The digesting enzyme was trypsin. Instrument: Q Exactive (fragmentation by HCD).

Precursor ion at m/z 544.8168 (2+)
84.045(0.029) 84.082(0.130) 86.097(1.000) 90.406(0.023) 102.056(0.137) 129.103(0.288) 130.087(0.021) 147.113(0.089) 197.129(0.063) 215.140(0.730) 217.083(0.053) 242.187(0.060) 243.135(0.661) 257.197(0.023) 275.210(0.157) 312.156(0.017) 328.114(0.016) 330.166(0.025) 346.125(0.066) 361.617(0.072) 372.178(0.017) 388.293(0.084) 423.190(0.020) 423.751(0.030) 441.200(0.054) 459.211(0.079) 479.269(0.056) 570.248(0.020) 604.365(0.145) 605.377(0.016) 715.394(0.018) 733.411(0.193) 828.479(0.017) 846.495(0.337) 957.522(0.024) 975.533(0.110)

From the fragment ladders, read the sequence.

Precursor record: m/z 544.8168 | charge 2+ | neutral mass 1087.619 Da.

y ladder, starting at 19.018 for water plus a proton, read from the C-terminus:
y1 147.113: +128.095 = K
y2 275.210: +128.097 = K
y3 388.293: +113.083 = L/I
y5 604.365: +216.072 = a gap that could be D + T, or E + S
y6 733.411: +129.046 = E
y7 846.495: +113.084 = L/I
y8 975.533: +129.038 = E
The gap from the last y ion to the whole peptide (MH+) is 113.09, which corresponds to L/I

From these steps alone: LELE<gap 216.072>LKK. Read L as L or I.

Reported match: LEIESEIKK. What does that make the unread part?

216.072 = SE (calculated 216.075)
Whole peptide: calculated 1087.612 Da, measured 1087.619.

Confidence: firm
Fragment annotation: imm(E-18) = 84.05 | imm(K-17) = 84.08 | imm(L/I) = 86.10 | imm(E) = 102.06 | y1-18 = 129.10 | y1-17 = 130.09 | y1 = 147.11 | a2 = 215.14 | internal ES = 217.08 | internal IK = 242.19 | b2 = 243.14 | y2-18 = 257.20 | y2 = 275.21 | internal IES-18 = 312.16 | internal ESE-18 = 328.11 | internal IES = 330.17 | internal ESE = 346.13 | internal EIE = 372.18 | y3 = 388.29 | y7^2 = 423.75 | internal EIES = 459.21 | y8-18^2 = 479.27 | y5 = 604.37 | y6-18 = 715.39 | y6 = 733.41 | y7-18 = 828.48 | y7 = 846.50 | y8-18 = 957.52 | y8 = 975.53